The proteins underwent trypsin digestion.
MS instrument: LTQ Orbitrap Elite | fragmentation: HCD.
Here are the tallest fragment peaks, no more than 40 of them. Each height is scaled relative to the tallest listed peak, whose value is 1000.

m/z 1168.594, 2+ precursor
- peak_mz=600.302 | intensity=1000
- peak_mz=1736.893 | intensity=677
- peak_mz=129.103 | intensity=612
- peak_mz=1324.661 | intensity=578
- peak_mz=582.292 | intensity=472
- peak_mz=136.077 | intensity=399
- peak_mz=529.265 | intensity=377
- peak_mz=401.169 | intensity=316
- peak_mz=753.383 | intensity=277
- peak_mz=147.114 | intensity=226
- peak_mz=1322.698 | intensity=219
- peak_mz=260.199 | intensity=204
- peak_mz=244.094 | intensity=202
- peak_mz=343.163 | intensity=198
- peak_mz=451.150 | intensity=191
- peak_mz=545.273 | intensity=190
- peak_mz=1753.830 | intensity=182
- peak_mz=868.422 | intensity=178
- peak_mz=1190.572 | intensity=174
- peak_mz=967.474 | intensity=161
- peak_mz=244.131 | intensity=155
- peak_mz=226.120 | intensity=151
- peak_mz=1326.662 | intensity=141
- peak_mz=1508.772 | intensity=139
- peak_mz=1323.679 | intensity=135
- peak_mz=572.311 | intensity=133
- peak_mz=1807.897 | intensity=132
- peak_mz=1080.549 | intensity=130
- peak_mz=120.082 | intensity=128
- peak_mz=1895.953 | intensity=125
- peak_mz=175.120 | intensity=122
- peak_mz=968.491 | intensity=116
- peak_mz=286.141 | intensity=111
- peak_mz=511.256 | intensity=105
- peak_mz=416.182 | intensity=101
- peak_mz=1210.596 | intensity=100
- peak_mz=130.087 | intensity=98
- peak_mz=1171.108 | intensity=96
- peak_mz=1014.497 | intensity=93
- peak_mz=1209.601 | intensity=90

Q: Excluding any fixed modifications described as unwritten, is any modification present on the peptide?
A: No modification to report.

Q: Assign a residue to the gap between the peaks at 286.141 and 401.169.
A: The observed gap, 115.028, agrees with the residue mass of aspartate (D), 115.027.

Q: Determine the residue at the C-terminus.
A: Lysine (K).

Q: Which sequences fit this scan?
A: LGDDKAPMSVIELVDSNYEIK (99%)

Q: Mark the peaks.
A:
129.103 y1-H2O
130.087 y1-NH3
136.077 imm Y
147.114 y1
244.131 DK internal
260.199 y2
286.141 b3
401.169 b4
416.182 GDDK internal
511.256 b5-H2O
529.265 b5
572.311 a6
582.292 b6-H2O
600.302 b6
753.383 y6
967.474 y8
1014.497 b10
1080.549 y9
1209.601 y10
1210.596 y10 13C
1322.698 y11
1736.893 y15

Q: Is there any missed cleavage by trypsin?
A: Total missed: 1 (after K5).

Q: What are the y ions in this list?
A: y1, y2, y6, y8, y9, y10, y11 and y15.

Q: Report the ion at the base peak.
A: m/z 600.302 corresponds to b6, i.e. the first 6 residues (LGDDKA), charge 1+.